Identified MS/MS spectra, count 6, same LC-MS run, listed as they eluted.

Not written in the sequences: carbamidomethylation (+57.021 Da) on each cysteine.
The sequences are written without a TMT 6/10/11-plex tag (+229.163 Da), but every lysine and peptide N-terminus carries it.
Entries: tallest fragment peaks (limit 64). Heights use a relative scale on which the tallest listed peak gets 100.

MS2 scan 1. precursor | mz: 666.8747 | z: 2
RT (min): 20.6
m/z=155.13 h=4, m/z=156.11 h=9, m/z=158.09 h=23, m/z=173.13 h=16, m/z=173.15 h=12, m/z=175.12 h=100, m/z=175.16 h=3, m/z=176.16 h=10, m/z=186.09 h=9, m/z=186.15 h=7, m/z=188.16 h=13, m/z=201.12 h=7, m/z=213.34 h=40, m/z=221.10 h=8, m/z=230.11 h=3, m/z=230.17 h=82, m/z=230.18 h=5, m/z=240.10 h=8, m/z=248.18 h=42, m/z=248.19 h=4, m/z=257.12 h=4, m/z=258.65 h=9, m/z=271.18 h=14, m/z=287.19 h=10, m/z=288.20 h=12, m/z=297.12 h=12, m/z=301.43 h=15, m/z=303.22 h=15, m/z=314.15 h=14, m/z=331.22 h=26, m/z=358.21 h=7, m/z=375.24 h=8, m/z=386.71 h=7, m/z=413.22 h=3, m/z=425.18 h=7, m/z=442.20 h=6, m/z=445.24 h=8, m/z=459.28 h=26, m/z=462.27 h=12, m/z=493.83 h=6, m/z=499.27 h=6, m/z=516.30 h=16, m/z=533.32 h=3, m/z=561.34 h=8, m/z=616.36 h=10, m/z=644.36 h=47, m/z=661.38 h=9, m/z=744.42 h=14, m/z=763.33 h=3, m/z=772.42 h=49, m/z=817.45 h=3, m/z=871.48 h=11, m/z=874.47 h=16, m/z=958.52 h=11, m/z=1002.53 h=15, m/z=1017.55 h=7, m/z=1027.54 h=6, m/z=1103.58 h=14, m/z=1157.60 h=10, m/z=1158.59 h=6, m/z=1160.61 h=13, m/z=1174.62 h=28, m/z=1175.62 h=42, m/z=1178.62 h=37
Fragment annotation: 175.12 y1; 230.17 cleaved tag; 772.42 b5; 644.36 b4; 331.22 b1; 459.28 b2; 158.09 y1-NH3; 516.30 b3; 874.47 y8; 173.13 internal SL-CO; 303.22 a1; 1002.53 y9; 314.15 internal QGQ; 271.18 y2-NH3; 744.42 a5; 462.27 y4; 288.20 y2; 871.48 b6; 958.52 b7; 616.36 a4; 186.09 internal QG; 375.24 y3; 561.34 y5; 445.24 y4-NH3; 358.21 y3-NH3; 201.12 internal SL; 499.27 b3-NH3; 442.20 internal QGQQ; 1027.54 b8-H2O; 257.12 internal QQ; 817.45 y7; 413.22 internal GQQV
Ranking:
* TQGQQVSSLR, 99%

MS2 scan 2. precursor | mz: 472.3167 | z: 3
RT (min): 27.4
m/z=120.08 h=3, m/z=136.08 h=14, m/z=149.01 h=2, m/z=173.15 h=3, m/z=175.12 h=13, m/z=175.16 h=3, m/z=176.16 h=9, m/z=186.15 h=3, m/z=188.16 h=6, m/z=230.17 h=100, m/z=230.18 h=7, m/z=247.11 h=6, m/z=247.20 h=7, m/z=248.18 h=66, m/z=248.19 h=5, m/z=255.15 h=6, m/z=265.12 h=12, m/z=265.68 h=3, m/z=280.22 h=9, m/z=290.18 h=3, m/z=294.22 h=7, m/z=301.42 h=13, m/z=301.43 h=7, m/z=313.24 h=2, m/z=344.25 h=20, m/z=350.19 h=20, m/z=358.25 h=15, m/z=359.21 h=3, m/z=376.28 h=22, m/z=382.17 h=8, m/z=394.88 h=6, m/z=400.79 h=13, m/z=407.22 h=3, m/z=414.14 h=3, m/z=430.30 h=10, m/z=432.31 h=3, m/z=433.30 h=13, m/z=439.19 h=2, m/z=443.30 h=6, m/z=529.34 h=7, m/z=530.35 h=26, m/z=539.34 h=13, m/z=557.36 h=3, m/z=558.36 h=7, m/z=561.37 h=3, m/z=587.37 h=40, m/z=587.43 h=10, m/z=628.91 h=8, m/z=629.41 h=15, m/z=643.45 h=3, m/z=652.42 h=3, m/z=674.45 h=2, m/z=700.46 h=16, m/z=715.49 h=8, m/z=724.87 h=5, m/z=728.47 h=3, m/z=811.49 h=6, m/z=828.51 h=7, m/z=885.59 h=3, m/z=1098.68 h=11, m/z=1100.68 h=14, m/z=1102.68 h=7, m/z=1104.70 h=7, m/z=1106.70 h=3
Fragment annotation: 230.17 cleaved tag; 587.37 y4; 530.35 y3; 376.28 y1; 700.46 y5; 358.25 b2 2+; 433.30 y2; 587.43 b1; 715.49 b2; 294.22 b1 2+; 828.51 y6; 443.30 b4 2+; 811.49 y6-NH3; 885.59 b4; 265.68 y3 2+
Ranking:
* KQLGPGK, 99%

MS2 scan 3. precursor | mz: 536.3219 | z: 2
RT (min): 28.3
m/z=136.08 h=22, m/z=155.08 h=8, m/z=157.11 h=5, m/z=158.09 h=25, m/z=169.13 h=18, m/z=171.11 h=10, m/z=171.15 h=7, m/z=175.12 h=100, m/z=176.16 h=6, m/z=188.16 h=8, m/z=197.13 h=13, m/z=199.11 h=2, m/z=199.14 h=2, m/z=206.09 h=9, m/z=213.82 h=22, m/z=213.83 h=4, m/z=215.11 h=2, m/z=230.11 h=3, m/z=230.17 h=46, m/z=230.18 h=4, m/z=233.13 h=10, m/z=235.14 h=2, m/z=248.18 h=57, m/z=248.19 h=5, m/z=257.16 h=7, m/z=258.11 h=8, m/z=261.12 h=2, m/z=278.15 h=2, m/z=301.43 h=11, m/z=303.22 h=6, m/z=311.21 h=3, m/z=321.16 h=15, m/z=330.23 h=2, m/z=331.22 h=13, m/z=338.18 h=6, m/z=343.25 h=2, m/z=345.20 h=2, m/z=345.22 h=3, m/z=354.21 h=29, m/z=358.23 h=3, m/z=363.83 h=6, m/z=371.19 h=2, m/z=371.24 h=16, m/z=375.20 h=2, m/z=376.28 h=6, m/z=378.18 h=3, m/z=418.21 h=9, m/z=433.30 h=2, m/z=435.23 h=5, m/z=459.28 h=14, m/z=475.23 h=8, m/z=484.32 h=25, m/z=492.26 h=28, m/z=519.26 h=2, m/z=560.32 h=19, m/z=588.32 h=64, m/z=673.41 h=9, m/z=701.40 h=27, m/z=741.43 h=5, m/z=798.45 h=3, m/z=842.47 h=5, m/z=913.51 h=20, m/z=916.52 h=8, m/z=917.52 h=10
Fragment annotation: 175.12 y1; 588.32 b3; 230.17 cleaved tag; 354.21 y3-NH3; 701.40 b4; 484.32 y4; 158.09 y1-NH3; 560.32 a3; 169.13 internal PV-CO; 371.24 y3; 459.28 b2; 197.13 internal PV; 331.22 b1; 673.41 a4; 258.11 internal QE; 257.16 y2-NH3; 303.22 a1; 157.11 y1-H2O; 741.43 y6; 798.45 b5; 230.11 internal QE-CO; 371.19 internal QEL
Ranking:
* TQELPVR, 99%

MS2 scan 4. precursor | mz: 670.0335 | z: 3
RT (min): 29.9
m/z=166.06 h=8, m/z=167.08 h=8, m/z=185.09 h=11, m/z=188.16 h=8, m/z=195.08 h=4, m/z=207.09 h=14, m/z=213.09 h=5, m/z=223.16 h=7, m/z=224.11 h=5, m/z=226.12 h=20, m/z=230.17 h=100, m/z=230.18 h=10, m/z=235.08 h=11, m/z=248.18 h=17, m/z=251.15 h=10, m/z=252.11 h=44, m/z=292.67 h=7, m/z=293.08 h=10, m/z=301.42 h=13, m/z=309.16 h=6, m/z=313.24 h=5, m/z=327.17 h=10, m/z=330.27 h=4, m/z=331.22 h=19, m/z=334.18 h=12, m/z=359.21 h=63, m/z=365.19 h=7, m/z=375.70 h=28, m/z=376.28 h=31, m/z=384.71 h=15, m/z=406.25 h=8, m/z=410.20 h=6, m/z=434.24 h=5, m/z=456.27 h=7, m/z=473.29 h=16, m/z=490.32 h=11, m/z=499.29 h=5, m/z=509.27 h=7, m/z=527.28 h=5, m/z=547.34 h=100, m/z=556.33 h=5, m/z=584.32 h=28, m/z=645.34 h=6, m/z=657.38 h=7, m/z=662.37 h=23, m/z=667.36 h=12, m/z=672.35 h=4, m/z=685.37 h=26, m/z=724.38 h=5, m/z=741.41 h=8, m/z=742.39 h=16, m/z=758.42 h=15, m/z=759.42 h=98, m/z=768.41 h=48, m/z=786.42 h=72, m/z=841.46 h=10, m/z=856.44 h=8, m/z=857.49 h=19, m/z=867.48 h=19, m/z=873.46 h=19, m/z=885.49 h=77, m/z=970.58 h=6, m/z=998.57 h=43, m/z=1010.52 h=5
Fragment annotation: 230.17 cleaved tag; 547.34 y3; 759.42 y5; 885.49 b6; 786.42 b5; 359.21 b1; 768.41 b5-H2O; 252.11 internal HN; 998.57 b7; 376.28 y1; 584.32 b3; 685.37 b4; 662.37 y4; 226.12 internal PQ; 331.22 a1; 873.46 y6; 857.49 a6; 867.48 b6-H2O; 473.29 y2-NH3; 742.39 y5-NH3; 758.42 a5; 667.36 b4-H2O; 185.09 internal PD-CO; 490.32 y2; 251.15 internal IH; 327.17 internal PQT; 741.41 y5-H2O; 856.44 y6-NH3; 657.38 a4; 365.19 internal IHN; 223.16 internal IH-CO; 456.27 b2; 970.58 a7; 645.34 y4-NH3; 309.16 internal PQT-H2O; 1010.52 y7; 527.28 internal PQTTV; 224.11 internal HN-CO; 213.09 internal PD; 556.33 a3
Ranking:
* EPQTTVIHNPDGNK, 99%

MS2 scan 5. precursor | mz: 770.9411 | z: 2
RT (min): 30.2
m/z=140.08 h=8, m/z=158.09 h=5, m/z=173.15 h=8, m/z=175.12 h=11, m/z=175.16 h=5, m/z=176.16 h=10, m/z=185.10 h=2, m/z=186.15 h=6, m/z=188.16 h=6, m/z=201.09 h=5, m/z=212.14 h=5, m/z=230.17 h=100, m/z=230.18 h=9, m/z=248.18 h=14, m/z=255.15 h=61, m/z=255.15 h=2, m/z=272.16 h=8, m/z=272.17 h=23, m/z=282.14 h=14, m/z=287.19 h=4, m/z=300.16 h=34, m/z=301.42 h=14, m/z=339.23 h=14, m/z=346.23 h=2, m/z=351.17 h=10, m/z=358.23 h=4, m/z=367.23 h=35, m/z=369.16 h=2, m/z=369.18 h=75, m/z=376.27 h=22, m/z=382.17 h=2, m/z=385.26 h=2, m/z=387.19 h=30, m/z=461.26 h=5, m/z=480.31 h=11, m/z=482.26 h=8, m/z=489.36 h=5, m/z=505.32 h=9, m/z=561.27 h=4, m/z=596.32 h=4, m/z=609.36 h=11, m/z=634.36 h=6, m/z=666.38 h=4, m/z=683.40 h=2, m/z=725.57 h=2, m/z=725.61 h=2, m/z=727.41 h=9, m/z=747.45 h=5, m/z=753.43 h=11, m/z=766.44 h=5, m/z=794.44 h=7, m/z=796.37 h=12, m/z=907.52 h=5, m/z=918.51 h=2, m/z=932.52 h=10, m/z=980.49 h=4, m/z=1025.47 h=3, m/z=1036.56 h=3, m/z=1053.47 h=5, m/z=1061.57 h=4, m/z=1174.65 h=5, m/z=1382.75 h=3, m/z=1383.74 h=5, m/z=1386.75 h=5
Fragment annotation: 230.17 cleaved tag; 367.23 b1; 300.16 internal LEG; 376.27 y1; 282.14 internal LEG-H2O; 339.23 a1; 480.31 b2; 609.36 b3; 932.52 y6; 505.32 y2; 794.44 b5; 634.36 y3; 1174.65 y8; 907.52 b6; 747.45 y4; 766.44 a5; 1061.57 y7; 666.38 b4; 1036.56 b7
Ranking:
* HLEGQLEEK, 99%

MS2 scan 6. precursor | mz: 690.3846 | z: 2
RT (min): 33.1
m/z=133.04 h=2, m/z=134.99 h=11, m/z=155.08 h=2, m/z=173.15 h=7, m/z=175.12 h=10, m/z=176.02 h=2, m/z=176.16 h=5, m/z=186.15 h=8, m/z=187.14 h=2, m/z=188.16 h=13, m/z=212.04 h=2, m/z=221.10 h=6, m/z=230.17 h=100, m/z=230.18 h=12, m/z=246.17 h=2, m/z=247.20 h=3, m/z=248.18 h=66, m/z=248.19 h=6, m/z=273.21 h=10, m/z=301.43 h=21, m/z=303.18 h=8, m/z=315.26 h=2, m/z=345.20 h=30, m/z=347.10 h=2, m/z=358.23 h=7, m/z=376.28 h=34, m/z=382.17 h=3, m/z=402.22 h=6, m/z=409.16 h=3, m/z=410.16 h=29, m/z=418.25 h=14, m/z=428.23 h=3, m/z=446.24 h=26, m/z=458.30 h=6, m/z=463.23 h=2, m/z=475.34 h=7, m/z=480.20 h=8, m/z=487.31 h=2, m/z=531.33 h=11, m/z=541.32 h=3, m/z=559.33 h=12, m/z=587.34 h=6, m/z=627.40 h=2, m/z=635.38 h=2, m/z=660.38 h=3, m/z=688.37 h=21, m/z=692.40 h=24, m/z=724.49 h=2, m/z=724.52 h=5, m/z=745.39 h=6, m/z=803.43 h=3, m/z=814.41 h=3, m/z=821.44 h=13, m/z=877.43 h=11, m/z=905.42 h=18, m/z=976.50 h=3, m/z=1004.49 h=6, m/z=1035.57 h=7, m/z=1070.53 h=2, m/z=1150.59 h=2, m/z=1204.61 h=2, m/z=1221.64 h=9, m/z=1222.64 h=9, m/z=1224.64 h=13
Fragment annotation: 230.17 cleaved tag; 376.28 y1; 345.20 b1; 446.24 b2; 692.40 y4; 688.37 b4; 905.42 b6; 418.25 a2; 821.44 y5; 559.33 b3; 531.33 a3; 877.43 a6; 475.34 y2; 1035.57 y7; 745.39 b5; 402.22 y5-H2O 2+; 1004.49 b7; 660.38 a4; 803.43 y5-H2O; 541.32 b3-H2O; 428.23 b2-H2O; 976.50 a7; 347.10 internal EGC; 133.04 imm C(cam); 635.38 y3
Ranking:
* DTIEGCVK, 99%

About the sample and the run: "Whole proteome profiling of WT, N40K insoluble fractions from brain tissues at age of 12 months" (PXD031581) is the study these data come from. The sample under study is from Mus musculus. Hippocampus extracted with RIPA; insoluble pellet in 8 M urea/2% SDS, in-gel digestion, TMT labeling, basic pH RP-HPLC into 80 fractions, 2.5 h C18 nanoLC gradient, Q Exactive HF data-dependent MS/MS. Sample conditions: run type: fraction series; material: hippocampus; time: 12 months of age; extract: RIPA-insoluble fraction (8 M urea, 2% SDS); tmt mix: wild type and N40K transgenic; fraction: 30. The peptides come from proteins digested with trypsin. The mass spectrometer used was Q Exactive HF, with HCD as the fragmentation method.